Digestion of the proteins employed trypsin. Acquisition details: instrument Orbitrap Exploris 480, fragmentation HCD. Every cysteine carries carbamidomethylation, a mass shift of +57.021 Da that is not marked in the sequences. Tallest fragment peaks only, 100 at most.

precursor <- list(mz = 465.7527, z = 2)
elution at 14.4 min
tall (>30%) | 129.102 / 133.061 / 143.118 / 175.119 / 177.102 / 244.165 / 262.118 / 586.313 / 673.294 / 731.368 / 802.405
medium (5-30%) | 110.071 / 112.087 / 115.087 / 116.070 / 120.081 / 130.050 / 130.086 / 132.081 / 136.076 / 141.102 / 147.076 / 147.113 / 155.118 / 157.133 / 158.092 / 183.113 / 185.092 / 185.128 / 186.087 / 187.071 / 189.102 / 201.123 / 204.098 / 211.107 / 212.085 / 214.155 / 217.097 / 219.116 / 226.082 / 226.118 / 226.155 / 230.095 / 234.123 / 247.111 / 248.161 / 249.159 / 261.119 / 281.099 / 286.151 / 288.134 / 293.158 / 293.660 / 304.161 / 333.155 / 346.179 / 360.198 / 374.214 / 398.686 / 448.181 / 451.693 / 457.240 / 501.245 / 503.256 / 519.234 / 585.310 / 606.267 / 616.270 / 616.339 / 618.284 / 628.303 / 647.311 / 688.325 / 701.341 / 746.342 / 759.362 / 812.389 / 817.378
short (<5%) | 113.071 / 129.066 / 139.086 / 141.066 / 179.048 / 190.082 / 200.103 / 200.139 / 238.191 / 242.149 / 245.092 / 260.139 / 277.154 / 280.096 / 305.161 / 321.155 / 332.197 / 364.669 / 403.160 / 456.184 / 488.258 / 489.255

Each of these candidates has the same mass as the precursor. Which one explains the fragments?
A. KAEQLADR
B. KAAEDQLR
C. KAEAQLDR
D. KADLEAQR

KADLEAQR, option D. Match counts for b and y ions: 5 for A, 4 for B, 4 for C and 7 for D.

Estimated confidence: almost certain
Assignments: 175.119 -> y1; 374.214 -> y3; 503.256 -> y4; 616.339 -> y5; 731.368 -> y6; 802.405 -> y7; 200.139 -> b2; 158.092 -> y1-NH3; 286.151 -> y2-NH3; 183.113 -> b2-NH3; 457.240 -> prec-NH3^2+; 112.087 -> imm(R-NH3)